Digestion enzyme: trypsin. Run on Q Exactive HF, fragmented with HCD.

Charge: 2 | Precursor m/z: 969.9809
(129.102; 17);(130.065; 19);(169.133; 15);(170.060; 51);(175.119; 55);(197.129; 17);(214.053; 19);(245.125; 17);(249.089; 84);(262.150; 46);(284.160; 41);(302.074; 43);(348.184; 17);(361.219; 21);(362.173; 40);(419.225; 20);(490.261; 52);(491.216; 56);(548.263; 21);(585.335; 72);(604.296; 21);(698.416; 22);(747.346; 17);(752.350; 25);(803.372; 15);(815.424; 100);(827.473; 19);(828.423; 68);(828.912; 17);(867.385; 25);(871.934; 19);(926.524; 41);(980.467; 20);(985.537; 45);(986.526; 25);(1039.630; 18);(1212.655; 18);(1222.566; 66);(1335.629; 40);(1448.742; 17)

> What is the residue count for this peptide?
17 residues in total.

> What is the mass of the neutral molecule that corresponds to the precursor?
Using (m/z − 1.00728) × 2, the mass is 1937.947 Da.

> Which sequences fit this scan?
#1 TM[+15.9949]LELLNQLDGFEASNK [high]

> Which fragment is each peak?
129.102,y1-H2O
249.089,b2
348.184,y3
362.173,b3
419.225,y4
491.216,b4
548.263,y5
604.296,b5
752.350,y7
867.385,y8
980.467,y9
1222.566,y11
1335.629,y12
1448.742,y13

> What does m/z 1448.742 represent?
m/z 1448.742 is assigned as y13, that is, the last 13 residues (LLNQLDGFEASNK), charge 1+.

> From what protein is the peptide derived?
26S proteasome regulatory subunit 8 homolog A (RPT6A, Q9C5U3), residues 285 to 301 (not unique: other genes encoding it, 2).

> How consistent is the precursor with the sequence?
Theoretical m/z 969.9775; mass error +3.5 ppm.